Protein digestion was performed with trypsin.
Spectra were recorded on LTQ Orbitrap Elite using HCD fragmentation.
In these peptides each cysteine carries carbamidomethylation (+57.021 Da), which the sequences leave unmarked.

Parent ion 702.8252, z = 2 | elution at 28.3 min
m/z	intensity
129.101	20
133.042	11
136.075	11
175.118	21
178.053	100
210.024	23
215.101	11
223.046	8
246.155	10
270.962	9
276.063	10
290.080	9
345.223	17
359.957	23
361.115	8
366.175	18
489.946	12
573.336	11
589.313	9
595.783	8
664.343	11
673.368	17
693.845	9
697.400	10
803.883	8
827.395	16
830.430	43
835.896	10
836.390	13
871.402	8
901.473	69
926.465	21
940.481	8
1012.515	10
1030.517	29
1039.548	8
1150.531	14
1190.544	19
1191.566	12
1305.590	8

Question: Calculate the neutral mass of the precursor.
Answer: 1403.636 Da, the result of (m/z minus 1.00728) times 2.

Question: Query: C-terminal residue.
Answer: R = arginine.

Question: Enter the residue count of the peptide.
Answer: Residues: 12.

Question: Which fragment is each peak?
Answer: [(175.12, "y(1)+"), (246.16, "y(2)+"), (345.22, "y(3)+"), (573.34, "y(5)+"), (830.43, "y(7)+"), (901.47, "y(8)+"), (1030.52, "y(9)+"), (1190.54, "y(10)+"), (595.78, "y(10)++"), (1305.59, "y(11)+"), (215.10, "b(2)+"), (1012.52, "y(9)-H2O+"), (361.12, "internal CEA"), (133.04, "imm(C(cam))")]

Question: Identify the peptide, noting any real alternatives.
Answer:
#1 VDCEAEQDIVAR (prob. 0.99)

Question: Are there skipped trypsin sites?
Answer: No.